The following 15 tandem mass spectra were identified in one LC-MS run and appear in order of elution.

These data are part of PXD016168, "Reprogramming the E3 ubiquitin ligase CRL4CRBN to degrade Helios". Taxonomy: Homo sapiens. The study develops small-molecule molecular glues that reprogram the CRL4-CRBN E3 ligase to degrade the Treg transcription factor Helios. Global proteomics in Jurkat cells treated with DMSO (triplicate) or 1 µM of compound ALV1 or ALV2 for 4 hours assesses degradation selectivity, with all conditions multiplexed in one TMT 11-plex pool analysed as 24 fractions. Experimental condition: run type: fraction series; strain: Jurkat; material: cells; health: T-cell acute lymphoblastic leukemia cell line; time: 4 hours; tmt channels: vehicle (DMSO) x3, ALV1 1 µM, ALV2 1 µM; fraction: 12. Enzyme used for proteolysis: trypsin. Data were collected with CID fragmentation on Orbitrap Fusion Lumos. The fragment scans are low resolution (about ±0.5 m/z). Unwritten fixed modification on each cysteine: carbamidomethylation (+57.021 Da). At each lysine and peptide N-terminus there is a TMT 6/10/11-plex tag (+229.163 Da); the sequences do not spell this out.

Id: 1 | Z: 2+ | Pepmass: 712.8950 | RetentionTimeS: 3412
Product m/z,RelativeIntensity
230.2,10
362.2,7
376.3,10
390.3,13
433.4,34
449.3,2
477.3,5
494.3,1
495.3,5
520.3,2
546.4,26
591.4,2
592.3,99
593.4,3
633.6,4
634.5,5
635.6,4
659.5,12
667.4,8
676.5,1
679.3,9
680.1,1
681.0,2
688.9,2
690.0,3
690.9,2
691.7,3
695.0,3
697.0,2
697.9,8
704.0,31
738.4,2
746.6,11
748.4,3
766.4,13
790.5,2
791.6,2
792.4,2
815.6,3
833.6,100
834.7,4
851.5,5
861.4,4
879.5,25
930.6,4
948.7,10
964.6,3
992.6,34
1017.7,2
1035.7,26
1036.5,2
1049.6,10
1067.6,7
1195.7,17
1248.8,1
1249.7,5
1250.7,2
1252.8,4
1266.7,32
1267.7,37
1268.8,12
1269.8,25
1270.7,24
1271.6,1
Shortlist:
#1 CSDSSLLGK (confidence 99%)
Interpreted peaks: 362.2 (a_1+); 376.3 (y_1+); 390.3 (b_1+); 433.4 (y_2+); 449.3 (a_2+); 477.3 (b_2+); 546.4 (y_3+); 592.3 (b_3+); 593.4 (b_3+ isotope); 659.5 (y_4+); 679.3 (b_4+); 704.0 (p-H2O++); 746.6 (y_5+); 748.4 (b_5-H2O+); 766.4 (b_5+); 815.6 (y_6-H2O+); 833.6 (y_6+); 834.7 (y_6+ isotope); 851.5 (a_6+); 861.4 (b_6-H2O+); 879.5 (b_6+); 930.6 (y_7-H2O+); 948.7 (y_7+); 964.6 (a_7+); 992.6 (b_7+); 1017.7 (y_8-H2O+); 1035.7 (y_8+); 1036.5 (y_8+ isotope); 1049.6 (b_8+)

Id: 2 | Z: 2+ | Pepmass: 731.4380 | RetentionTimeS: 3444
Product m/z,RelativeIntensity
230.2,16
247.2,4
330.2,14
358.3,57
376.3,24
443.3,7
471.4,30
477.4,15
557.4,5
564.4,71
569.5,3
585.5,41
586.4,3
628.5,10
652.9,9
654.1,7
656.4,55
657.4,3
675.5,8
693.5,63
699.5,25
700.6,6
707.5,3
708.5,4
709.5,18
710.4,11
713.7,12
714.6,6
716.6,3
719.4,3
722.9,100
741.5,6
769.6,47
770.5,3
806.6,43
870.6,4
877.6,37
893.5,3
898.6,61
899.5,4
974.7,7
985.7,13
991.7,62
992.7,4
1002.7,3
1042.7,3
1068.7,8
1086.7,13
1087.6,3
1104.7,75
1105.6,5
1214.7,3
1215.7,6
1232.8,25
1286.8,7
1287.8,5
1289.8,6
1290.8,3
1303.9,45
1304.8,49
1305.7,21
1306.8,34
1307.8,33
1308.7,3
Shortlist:
#1 QLNAIESTK (confidence 99%)
Interpreted peaks: 330.2 (a_1+); 358.3 (b_1+); 376.3 (y_1+); 443.3 (a_2+); 471.4 (b_2+); 477.4 (y_2+); 557.4 (a_3+); 564.4 (y_3+); 585.5 (b_3+); 586.4 (b_3+ isotope); 628.5 (a_4+); 656.4 (b_4+); 657.4 (b_4+ isotope); 675.5 (y_4-H2O+); 693.5 (y_4+); 722.9 (p-H2O++); 741.5 (a_5+); 769.6 (b_5+); 770.5 (b_5+ isotope); 806.6 (y_5+); 870.6 (a_6+); 877.6 (y_6+); 898.6 (b_6+); 899.5 (b_6+ isotope); 974.7 (y_7-NH3+); 985.7 (b_7+); 991.7 (y_7+); 992.7 (y_7+ isotope); 1068.7 (b_8-H2O+); 1086.7 (b_8+); 1087.6 (b_8+ isotope); 1104.7 (y_8+); 1105.6 (y_8+ isotope)

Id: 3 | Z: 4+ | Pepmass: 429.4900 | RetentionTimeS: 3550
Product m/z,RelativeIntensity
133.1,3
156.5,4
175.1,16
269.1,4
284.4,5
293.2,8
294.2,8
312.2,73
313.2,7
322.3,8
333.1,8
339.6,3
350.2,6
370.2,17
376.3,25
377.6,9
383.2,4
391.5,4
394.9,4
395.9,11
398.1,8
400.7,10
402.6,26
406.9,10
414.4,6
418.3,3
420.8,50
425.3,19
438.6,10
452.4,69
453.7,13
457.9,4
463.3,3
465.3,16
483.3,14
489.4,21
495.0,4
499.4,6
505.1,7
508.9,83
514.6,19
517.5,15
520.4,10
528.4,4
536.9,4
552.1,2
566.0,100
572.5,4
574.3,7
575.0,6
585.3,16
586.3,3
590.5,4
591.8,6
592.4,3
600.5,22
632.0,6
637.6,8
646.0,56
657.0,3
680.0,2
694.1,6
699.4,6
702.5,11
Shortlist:
#1 RQEFLLNCLHR (confidence 99%)
Interpreted peaks: 175.1 (y_1+); 293.2 (y_4++); 312.2 (y_2+); 322.3 (b_3++); 350.2 (y_5++); 395.9 (b_4++); 406.9 (y_6++); 425.3 (y_3+); 452.4 (b_5++); 463.3 (y_7++); 508.9 (b_6++); 536.9 (y_8++); 566.0 (b_7++); 585.3 (y_4+); 586.3 (y_4+ isotope); 646.0 (b_8++); 699.4 (y_5+); 702.5 (b_9++)

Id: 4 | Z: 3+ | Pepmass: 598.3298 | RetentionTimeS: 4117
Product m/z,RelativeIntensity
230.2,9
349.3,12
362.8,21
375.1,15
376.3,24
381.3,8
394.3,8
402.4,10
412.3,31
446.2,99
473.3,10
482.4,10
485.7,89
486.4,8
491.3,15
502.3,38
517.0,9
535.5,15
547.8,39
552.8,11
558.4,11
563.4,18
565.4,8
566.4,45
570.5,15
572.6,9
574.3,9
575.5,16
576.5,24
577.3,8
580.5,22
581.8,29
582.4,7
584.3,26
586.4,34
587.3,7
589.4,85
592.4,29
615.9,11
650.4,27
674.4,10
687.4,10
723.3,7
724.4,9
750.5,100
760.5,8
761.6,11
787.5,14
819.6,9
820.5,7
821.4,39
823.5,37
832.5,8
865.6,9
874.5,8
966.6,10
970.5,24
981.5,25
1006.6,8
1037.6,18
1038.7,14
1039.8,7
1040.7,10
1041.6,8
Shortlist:
#1 AALLYASSHSTLSSR (confidence 95%)
Interpreted peaks: 349.3 (y_3+); 381.3 (b_5++); 394.3 (y_7++); 517.0 (y_10++); 563.4 (y_5+); 570.5 (a_4+); 572.6 (b_9++); 580.5 (b_4-H2O+); 592.4 (p-H2O+++); 615.9 (b_10++); 650.4 (y_6+); 723.3 (b_12++); 761.6 (b_5+); 787.5 (y_7+); 832.5 (b_6+); 874.5 (y_8+); 1006.6 (b_8+)

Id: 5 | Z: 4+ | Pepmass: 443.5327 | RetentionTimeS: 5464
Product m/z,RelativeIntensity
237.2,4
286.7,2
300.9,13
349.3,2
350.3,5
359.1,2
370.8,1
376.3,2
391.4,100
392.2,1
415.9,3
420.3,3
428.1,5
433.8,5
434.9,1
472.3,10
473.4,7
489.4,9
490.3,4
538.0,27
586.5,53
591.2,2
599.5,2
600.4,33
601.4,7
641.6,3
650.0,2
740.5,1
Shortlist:
#1 EIQPPFKPK (confidence 99%)
Interpreted peaks: 300.9 (b_3++); 349.3 (b_4++); 376.3 (y_1+); 391.4 (y_6+++); 415.9 (y_3++); 472.3 (b_2+); 489.4 (y_4++); 538.0 (y_5++); 586.5 (y_6++); 600.4 (b_3+); 601.4 (b_3+ isotope); 650.0 (b_7++)

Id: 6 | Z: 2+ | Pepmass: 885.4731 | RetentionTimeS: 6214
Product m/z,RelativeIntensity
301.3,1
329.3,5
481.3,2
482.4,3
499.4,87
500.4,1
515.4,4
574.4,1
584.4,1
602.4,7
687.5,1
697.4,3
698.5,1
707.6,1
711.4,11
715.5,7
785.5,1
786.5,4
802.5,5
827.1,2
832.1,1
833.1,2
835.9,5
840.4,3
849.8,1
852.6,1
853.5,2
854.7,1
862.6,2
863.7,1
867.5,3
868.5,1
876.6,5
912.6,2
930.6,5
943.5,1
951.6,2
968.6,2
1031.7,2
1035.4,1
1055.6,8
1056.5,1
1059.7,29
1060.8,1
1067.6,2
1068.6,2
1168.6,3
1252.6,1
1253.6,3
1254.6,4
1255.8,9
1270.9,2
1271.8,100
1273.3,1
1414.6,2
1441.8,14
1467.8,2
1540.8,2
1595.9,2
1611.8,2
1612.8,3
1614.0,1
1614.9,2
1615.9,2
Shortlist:
#1 VWSISQEPDPVQR (confidence 99%)
Interpreted peaks: 329.3 (b_1+); 482.4 (y_4-NH3+); 499.4 (y_4+); 500.4 (y_4+ isotope); 515.4 (b_2+); 602.4 (b_3+); 697.4 (b_4-H2O+); 698.5 (b_4-H2O+ isotope); 711.4 (y_6+); 715.5 (b_4+); 802.5 (b_5+); 840.4 (y_7+); 876.6 (p-H2O++); 912.6 (b_6-H2O+); 930.6 (b_6+); 968.6 (y_8+); 1031.7 (a_7+); 1055.6 (y_9+); 1056.5 (y_9+ isotope); 1059.7 (b_7+); 1060.8 (b_7+ isotope); 1168.6 (y_10+); 1253.6 (b_9-H2O+); 1254.6 (b_9-NH3+); 1255.8 (y_11+); 1271.8 (b_9+); 1441.8 (y_12+); 1467.8 (b_11+); 1595.9 (b_12+)

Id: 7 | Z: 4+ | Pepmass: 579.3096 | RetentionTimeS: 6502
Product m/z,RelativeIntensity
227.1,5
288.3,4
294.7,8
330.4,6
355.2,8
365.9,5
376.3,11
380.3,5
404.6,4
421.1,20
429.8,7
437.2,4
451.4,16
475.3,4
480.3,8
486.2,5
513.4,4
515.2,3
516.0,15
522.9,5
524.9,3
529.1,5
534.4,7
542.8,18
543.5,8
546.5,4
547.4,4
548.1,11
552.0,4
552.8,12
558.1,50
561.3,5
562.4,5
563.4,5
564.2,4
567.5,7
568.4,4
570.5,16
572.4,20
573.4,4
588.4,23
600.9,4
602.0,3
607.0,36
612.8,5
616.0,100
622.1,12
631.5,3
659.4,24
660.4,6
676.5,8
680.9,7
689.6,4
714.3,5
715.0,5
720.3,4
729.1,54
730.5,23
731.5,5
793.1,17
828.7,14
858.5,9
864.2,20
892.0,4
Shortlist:
#1 RFPEAEALSPEQAAHYLR (confidence 99%)
Interpreted peaks: 288.3 (y_2+); 451.4 (y_3+); 516.0 (b_7++); 542.8 (y_9++); 572.4 (b_8++); 588.4 (y_4+); 607.0 (b_9-H2O++); 616.0 (b_9++); 622.1 (b_15+++); 659.4 (y_5+); 660.4 (y_5+ isotope); 729.1 (b_11++); 730.5 (y_6+); 793.1 (b_12++); 828.7 (b_13++); 858.5 (y_7+); 864.2 (b_14++)

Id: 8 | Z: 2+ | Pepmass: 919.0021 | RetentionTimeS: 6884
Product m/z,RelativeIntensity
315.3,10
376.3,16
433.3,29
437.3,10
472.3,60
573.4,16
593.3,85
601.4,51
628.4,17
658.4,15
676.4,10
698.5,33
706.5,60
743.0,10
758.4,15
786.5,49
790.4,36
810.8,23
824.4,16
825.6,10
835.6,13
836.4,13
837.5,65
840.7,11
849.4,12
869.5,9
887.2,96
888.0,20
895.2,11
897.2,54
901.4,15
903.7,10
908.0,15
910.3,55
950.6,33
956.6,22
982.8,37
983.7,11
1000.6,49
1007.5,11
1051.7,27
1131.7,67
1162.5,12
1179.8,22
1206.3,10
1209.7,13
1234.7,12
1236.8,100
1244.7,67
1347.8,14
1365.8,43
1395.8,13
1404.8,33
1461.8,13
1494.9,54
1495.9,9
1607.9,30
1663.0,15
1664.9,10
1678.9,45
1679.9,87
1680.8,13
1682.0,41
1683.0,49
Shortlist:
#1 IEEGQTLMICGK (confidence 99%)
Interpreted peaks: 315.3 (a_1+); 376.3 (y_1+); 433.3 (y_2+); 472.3 (b_2+); 573.4 (a_3+); 593.3 (y_3+); 601.4 (b_3+); 658.4 (b_4+); 706.5 (y_4+); 758.4 (a_5+); 786.5 (b_5+); 837.5 (y_5+); 869.5 (b_6-H2O+); 910.3 (p-H2O++); 950.6 (y_6+); 1000.6 (b_7+); 1051.7 (y_7+); 1131.7 (b_8+); 1179.8 (y_8+); 1236.8 (y_9+); 1244.7 (b_9+); 1347.8 (y_10-H2O+); 1365.8 (y_10+); 1404.8 (b_10+); 1461.8 (b_11+); 1494.9 (y_11+); 1495.9 (y_11+ isotope)

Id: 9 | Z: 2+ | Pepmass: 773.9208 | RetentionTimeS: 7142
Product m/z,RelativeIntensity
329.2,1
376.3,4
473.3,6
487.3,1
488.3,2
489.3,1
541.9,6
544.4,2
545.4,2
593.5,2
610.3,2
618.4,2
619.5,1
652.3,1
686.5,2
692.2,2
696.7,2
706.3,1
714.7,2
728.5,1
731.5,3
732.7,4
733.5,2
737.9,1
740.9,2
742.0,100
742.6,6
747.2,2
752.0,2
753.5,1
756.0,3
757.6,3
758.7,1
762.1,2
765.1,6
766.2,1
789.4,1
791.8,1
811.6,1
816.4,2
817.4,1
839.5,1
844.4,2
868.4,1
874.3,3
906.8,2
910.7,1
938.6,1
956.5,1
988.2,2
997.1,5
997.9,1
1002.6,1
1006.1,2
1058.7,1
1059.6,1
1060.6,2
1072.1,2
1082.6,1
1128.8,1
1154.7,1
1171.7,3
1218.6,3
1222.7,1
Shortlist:
#1 VSEFFM(ox)NAK (confidence 90%)
Interpreted peaks: 376.3 (y_1+); 545.4 (b_3+); 765.1 (p-H2O++); 1171.7 (b_8+); 1218.6 (y_8+)

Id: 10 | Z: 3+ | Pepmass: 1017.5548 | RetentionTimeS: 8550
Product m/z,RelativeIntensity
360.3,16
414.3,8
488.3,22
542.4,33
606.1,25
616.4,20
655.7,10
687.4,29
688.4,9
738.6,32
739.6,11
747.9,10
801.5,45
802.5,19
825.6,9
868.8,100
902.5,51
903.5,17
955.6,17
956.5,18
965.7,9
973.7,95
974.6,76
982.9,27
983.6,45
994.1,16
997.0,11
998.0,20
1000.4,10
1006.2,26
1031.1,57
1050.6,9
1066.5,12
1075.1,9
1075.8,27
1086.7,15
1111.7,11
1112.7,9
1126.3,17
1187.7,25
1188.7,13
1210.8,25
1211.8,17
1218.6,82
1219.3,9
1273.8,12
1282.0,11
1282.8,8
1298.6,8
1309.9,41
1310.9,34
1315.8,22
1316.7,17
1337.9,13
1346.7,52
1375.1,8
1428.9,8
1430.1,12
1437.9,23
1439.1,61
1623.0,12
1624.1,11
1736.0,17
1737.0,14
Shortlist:
#1 LAQPVSGTQVVQGQIQTLATNAQQGQR (confidence 99%)
Interpreted peaks: 360.3 (y_3+); 414.3 (b_2+); 488.3 (y_4+); 542.4 (b_3+); 606.1 (b_10++); 616.4 (y_5+); 687.4 (y_6+); 688.4 (y_6+ isotope); 738.6 (b_5+); 739.6 (b_5+ isotope); 747.9 (b_13++); 801.5 (y_7+); 802.5 (y_7+ isotope); 825.6 (b_6+); 868.8 (b_15++); 902.5 (y_8+); 903.5 (y_8+ isotope); 955.6 (y_9-H2O+); 956.5 (y_9-NH3+); 965.7 (b_8-H2O+); 973.7 (y_9+); 983.6 (b_8+); 1075.1 (b_19++); 1086.7 (y_10+); 1111.7 (b_9+); 1112.7 (b_9+ isotope); 1187.7 (y_11+); 1188.7 (y_11+ isotope); 1210.8 (b_10+); 1211.8 (b_10+ isotope); 1218.6 (b_22++); 1309.9 (b_11+); 1310.9 (b_11+ isotope); 1315.8 (y_12+); 1316.7 (y_12+ isotope); 1346.7 (b_24++); 1375.1 (b_25++); 1428.9 (y_13+); 1437.9 (b_12+); 1439.1 (b_26++); 1623.0 (b_14+); 1624.1 (b_14+ isotope); 1736.0 (b_15+); 1737.0 (b_15+ isotope)

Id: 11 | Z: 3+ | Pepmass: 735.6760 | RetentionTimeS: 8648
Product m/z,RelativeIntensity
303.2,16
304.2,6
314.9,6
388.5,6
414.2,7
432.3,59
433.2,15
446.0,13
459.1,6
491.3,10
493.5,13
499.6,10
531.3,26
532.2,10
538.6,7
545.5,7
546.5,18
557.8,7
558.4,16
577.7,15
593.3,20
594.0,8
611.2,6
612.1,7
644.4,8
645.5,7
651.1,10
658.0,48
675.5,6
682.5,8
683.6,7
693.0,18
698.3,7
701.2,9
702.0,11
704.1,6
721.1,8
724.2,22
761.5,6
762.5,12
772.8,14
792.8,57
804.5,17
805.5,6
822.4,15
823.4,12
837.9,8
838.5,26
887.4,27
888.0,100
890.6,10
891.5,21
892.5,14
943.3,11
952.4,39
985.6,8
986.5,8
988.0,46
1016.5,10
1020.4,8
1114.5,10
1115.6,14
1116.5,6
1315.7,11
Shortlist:
#1 EMGQFYEAESCLVEAGR (confidence 99%)
Interpreted peaks: 303.2 (y_3+); 414.2 (y_4-H2O+); 432.3 (y_4+); 433.2 (y_4+ isotope); 531.3 (y_5+); 532.2 (y_5+ isotope); 546.5 (y_10++); 557.8 (b_7++); 593.3 (b_8++); 644.4 (y_6+); 658.0 (b_9++); 675.5 (b_4+); 701.2 (b_10++); 804.5 (y_7+); 822.4 (b_5+); 837.9 (b_12++); 887.4 (b_13++); 891.5 (y_8+); 892.5 (y_8+ isotope); 952.4 (b_14++); 985.6 (b_6+); 1020.4 (y_9+); 1114.5 (b_7+)

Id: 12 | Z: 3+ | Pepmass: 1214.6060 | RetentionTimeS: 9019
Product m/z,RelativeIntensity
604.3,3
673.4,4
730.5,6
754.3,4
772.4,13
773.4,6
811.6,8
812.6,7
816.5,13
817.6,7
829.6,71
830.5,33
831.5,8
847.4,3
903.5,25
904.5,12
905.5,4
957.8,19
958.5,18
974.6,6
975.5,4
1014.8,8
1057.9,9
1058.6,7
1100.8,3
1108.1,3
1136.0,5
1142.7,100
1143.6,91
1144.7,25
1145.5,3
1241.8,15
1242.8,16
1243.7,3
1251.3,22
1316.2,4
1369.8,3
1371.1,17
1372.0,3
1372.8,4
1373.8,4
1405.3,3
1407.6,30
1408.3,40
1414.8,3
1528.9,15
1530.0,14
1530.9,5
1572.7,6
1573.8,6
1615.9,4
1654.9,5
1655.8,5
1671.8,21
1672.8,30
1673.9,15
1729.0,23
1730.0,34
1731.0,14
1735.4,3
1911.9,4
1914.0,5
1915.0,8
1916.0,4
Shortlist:
#1 ALSQTVPSSGTNGVSLPADCTGAVPAASPDTAAWR (confidence 90%)
Interpreted peaks: 604.3 (y_5+); 730.5 (b_5+); 811.6 (b_6-H2O+); 816.5 (y_7+); 817.6 (y_7+ isotope); 829.6 (b_6+); 830.5 (b_6+ isotope); 903.5 (y_8+); 904.5 (y_8+ isotope); 957.8 (y_19++); 974.6 (y_9+); 975.5 (y_9+ isotope); 1057.9 (y_21++); 1100.8 (b_9+); 1142.7 (y_11+); 1143.6 (y_11+ isotope); 1369.8 (y_14+); 1372.8 (b_12+); 1373.8 (b_12+ isotope); 1407.6 (y_29++); 1528.9 (b_14+); 1530.0 (b_14+ isotope); 1615.9 (b_15+); 1671.8 (y_34++); 1729.0 (b_16+); 1914.0 (y_19+)

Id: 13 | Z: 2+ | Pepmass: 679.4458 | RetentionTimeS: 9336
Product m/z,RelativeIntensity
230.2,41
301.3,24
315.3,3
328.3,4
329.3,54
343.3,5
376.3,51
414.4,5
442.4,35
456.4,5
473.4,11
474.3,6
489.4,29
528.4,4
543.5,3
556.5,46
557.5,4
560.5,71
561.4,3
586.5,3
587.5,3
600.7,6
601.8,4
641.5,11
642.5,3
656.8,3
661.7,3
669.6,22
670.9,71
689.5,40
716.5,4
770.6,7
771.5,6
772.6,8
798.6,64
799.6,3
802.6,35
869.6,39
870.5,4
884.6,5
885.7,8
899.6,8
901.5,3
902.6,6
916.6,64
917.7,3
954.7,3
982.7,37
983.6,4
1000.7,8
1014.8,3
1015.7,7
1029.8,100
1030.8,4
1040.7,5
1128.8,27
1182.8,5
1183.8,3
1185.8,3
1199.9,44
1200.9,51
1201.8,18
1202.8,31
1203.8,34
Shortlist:
#1 VLNLEALK (confidence 99%)
Interpreted peaks: 301.3 (a_1+); 329.3 (b_1+); 376.3 (y_1+); 414.4 (a_2+); 442.4 (b_2+); 489.4 (y_2+); 528.4 (a_3+); 543.5 (y_3-NH3+); 556.5 (b_3+); 557.5 (b_3+ isotope); 560.5 (y_3+); 561.4 (y_3+ isotope); 641.5 (a_4+); 669.6 (b_4+); 670.9 (p-H2O++); 689.5 (y_4+); 770.6 (a_5+); 798.6 (b_5+); 799.6 (b_5+ isotope); 802.6 (y_5+); 869.6 (b_6+); 870.5 (b_6+ isotope); 899.6 (y_6-NH3+); 916.6 (y_6+); 917.7 (y_6+ isotope); 954.7 (a_7+); 982.7 (b_7+); 983.6 (b_7+ isotope); 1029.8 (y_7+); 1030.8 (y_7+ isotope)

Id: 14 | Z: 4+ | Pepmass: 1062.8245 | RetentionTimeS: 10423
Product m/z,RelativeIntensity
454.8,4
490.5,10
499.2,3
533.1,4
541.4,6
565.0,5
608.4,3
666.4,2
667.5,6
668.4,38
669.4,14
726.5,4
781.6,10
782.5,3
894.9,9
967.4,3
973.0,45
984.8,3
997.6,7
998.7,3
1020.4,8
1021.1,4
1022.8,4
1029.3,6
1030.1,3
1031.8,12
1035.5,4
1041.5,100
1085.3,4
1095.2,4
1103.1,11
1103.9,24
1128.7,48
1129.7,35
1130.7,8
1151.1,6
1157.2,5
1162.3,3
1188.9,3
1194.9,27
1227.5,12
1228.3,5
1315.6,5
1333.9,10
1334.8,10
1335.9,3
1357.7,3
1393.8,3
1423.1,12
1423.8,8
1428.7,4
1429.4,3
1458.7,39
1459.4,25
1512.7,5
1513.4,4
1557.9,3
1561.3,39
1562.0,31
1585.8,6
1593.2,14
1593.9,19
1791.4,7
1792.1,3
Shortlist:
#1 GQPVDLSAMPPAPEDLKPQQASQAPTAPSVIPPAVER (confidence 90%)
Interpreted peaks: 667.5 (y_13++); 668.4 (y_6+); 669.4 (y_6+ isotope); 726.5 (b_5+); 781.6 (y_7+); 782.5 (y_7+ isotope); 997.6 (b_8+); 998.7 (b_8+ isotope); 1022.8 (y_20++); 1103.1 (b_17++); 1128.7 (b_9+); 1129.7 (b_9+ isotope); 1333.9 (y_13+); 1334.8 (y_13+ isotope); 1393.8 (b_12+); 1423.1 (b_23++); 1428.7 (y_25++); 1458.7 (b_24++); 1512.7 (y_27++); 1561.3 (y_28++); 1593.2 (b_27++)

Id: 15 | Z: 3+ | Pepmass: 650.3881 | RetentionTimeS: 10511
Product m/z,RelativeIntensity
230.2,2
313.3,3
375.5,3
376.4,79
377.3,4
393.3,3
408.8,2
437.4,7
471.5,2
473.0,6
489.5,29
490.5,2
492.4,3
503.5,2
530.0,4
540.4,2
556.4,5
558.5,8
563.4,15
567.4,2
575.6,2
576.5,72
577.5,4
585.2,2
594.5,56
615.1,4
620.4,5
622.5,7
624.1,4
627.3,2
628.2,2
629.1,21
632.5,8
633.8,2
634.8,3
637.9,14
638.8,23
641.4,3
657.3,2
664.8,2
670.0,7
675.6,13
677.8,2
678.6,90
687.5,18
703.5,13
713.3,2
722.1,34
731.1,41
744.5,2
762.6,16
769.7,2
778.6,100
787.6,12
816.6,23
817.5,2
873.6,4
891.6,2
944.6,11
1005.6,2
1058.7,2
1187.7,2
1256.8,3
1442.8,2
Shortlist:
#1 GGVLFIGANESVSLK (confidence 99%)
Interpreted peaks: 376.4 (y_1+); 377.3 (y_1+ isotope); 471.5 (y_2-H2O+); 473.0 (b_8++); 489.5 (y_2+); 490.5 (y_2+ isotope); 503.5 (y_7++); 556.4 (b_4+); 558.5 (y_9-H2O++ or y_3-H2O+); 576.5 (y_3+); 577.5 (y_3+ isotope); 594.5 (b_10++); 615.1 (y_10-H2O++); 624.1 (y_10++); 629.1 (b_11-H2O++); 637.9 (b_11++); 675.6 (y_4+); 678.6 (b_12-H2O++); 687.5 (b_12++); 703.5 (b_5+); 722.1 (b_13-H2O++); 731.1 (b_13++); 744.5 (y_5-H2O+); 762.6 (y_5+); 778.6 (b_14-H2O++); 787.6 (b_14++); 816.6 (b_6+); 817.5 (b_6+ isotope); 891.6 (y_6+); 944.6 (b_8+); 1005.6 (y_7+); 1058.7 (b_9+); 1187.7 (b_10+); 1256.8 (b_11-H2O+); 1442.8 (b_13-H2O+)